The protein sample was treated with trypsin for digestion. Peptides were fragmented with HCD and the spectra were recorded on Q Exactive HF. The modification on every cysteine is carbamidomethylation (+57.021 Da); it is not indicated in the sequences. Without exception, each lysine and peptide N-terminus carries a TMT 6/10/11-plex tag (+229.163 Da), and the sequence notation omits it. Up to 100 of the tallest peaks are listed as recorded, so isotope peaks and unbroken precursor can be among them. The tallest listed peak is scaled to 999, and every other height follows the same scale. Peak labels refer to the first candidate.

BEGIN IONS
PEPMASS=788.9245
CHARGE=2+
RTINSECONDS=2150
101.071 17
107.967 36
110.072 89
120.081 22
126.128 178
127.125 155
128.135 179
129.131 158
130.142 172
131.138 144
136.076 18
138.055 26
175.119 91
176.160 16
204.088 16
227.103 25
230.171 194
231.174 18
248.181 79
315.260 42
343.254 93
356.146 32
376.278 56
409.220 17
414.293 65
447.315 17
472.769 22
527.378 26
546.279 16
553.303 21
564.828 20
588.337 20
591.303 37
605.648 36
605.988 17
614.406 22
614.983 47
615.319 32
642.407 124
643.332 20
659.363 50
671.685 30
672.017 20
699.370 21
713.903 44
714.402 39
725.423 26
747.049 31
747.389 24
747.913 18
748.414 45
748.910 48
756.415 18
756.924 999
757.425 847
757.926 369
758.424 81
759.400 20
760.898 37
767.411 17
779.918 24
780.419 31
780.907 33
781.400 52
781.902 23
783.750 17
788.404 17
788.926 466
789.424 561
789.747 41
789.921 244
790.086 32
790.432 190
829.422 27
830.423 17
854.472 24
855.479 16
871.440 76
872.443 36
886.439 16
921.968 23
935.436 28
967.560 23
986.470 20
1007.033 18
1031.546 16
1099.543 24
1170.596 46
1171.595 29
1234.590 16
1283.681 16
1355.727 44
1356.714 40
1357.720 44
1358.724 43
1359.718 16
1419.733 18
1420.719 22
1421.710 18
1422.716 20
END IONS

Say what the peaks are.
756.924 (prec-64(2+)); 757.425 (prec-64(2+) isotope); 789.424 (prec(2+) isotope); 788.926 (prec(2+)); 757.926 (prec-64(2+) 2nd isotope); 789.921 (prec(2+) 2nd isotope); 230.171 (cleaved tag); 128.135 (reporter); 126.128 (reporter); 130.142 (reporter); 129.131 (reporter); 127.125 (reporter); 131.138 (reporter); 642.407 (b4); 343.254 (b1); 175.119 (y1); 110.072 (imm H); 758.424 (prec-64(2+) 3rd isotope); 871.440 (y7-64); 414.293 (b2); 659.363 (y5); 1170.596 (y10-64); 315.260 (a1); 872.443 (y7-64 isotope); 780.419 (prec-17(2+)); 1171.595 (y10-64 isotope); 935.436 (y7); 527.378 (b3); 779.918 (prec-18(2+)); 614.406 (a4); 986.470 (y8-64); 136.076 (imm Y); 231.174 (cleaved tag isotope); 409.220 (y3); 546.279 (y4); 1234.590 (y10)

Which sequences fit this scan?
LALDM(ox)EIHAYR [99%]

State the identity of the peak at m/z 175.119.
For m/z 175.119, the assignment is y1: the last residue (R), charge 1+.

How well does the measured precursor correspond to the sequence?
Since the calculated m/z is 788.9214, the error works out to +4.0 ppm.